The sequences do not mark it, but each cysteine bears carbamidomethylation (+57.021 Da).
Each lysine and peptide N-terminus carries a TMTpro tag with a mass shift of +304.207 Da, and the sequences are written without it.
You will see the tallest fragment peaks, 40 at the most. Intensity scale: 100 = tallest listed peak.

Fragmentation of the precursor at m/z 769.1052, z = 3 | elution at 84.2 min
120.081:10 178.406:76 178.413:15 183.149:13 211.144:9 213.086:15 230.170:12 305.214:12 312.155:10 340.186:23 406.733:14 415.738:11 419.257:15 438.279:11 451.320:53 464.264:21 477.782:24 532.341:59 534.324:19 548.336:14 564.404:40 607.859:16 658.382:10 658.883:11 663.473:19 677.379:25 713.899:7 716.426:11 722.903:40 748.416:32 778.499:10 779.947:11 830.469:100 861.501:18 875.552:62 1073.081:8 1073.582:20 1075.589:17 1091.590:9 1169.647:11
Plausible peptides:
1. NLPSNPLEFNPDVLK, 99%
Mods: only the fixed ones; Elemental formula: C93[13C]14H171N21[15N]4O30; Theoretical neutral mass: 2304.2975 Da; Explained intensity: 53%; Bonds covered: 10 of 14; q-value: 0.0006; Species: Homo sapiens; Precursor neutral mass: 2304.294 Da; Order not fixed by the main ion series: P3-S4, P6-E8, F9-N10
Annotated peaks: y1 (451.32), y2 (564.40), y3 (663.47), y4 (778.50), y5 (875.55), y5(2+) (438.28), b1 (419.26), b2 (532.34), b4 (716.43), b5 (830.47), b8 (1169.65), int(LP-CO) (183.15), int(LP) (211.14), int(PD) (213.09), int(PDV) (312.16), int(PLE) (340.19), imm. F (120.08), whole tag (305.21)

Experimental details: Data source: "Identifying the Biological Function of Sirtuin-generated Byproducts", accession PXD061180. The sample derives from Homo sapiens. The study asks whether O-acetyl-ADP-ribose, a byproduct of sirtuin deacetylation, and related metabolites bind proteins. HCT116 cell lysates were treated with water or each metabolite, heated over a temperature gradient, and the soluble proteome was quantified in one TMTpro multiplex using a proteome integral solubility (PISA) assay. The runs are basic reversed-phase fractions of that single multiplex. The sample: strain: HCT116; material: cell lysate; extract: soluble fraction after 48-58 °C heat gradient; multiplexed treatments: water control, O-acetyl-ADP-ribose, ADP-ribose, nicotinamide, NAD, AMP (1 mM each). The peptides come from proteins digested with trypsin. Instrument: Orbitrap Fusion Lumos (fragmentation by HCD).